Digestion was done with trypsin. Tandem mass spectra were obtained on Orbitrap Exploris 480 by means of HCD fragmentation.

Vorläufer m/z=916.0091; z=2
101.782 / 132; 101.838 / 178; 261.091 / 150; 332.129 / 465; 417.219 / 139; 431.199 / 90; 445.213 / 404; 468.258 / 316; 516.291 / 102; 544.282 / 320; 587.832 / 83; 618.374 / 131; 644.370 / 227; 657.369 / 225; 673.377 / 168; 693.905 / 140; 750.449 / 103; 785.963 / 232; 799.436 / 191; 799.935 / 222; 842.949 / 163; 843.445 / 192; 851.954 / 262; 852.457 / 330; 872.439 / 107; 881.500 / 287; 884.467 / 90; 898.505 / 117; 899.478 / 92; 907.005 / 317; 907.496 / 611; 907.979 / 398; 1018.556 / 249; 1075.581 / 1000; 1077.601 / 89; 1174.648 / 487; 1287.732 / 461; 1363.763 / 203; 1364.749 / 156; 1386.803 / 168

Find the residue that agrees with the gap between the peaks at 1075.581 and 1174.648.
They sit 99.067 apart, and that matches valine (V) (residue mass 99.068).

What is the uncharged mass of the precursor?
The value is 1830.004 Da, the product of (m/z − 1.00728) and 2.

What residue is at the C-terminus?
It is lysine (K).

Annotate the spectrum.
y4 at 468.258 | y8 at 881.500 | y9 at 1018.556 | y10 at 1075.581 | y11 at 1174.648 | y11^2+ at 587.832 | y12 at 1287.732 | y12^2+ at 644.370 | y13 at 1386.803 | y13^2+ at 693.905 | y14^2+ at 750.449 | y15^2+ at 785.963 | b2 at 261.091 | b3 at 332.129 | b4 at 445.213 | b5 at 544.282 | b6 at 657.369 | b13 at 1363.763 | b15^2+ at 799.436 | b16^2+ at 842.949 | b13-18^2+ at 673.377 | a4 at 417.219 | a5 at 516.291 | parent-18^2+ at 907.005 | parent-17^2+ at 907.496 | b15^2+ isotope at 799.935 | b16^2+ isotope at 843.445

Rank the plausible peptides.
* MEALVLVGHGSRLPHSK	very strong

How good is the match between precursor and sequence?
The calculated value is m/z 916.0040, and the resulting error is +5.6 ppm.

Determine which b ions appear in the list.
b2, b3, b4, b5, b6, b13, b15 and b16.

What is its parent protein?
Sirohydrochlorin cobaltochelatase (cbiX, P61819, Methanococcus maripaludis), residues 1 to 17.